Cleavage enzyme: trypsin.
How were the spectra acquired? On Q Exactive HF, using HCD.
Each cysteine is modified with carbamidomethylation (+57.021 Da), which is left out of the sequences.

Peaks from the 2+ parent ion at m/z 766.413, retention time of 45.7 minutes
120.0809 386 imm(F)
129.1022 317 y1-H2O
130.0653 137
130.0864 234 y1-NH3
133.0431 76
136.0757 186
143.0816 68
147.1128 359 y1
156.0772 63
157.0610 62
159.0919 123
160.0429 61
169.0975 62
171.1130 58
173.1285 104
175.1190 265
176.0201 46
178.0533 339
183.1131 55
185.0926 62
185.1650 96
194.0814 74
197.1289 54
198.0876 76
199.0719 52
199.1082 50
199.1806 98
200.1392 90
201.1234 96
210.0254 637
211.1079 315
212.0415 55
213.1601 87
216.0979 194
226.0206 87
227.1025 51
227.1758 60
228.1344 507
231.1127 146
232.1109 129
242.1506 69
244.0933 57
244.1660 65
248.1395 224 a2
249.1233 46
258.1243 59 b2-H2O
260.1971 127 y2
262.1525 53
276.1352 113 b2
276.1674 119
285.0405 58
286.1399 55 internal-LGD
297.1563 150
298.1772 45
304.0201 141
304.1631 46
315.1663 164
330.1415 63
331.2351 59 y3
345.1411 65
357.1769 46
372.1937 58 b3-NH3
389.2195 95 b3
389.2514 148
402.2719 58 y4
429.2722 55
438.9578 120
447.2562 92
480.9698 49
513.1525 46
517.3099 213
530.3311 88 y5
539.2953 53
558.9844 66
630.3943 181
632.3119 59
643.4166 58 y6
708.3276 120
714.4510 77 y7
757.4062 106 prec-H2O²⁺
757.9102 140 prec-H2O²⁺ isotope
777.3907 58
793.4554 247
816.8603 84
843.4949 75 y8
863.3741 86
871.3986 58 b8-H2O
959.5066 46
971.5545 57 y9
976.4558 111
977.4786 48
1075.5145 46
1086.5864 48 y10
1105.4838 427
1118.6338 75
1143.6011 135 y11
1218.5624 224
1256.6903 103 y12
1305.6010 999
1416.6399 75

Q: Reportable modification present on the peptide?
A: No, none.

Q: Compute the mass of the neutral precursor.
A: Applying (m/z − 1.00728) × 2 yields 1530.811 Da.

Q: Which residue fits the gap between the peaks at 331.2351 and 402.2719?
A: Delta = 71.0368; match: alanine (A) (residue mass 71.0371).

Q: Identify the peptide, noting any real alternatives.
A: QFLGDQEAIQAAIK (0.99)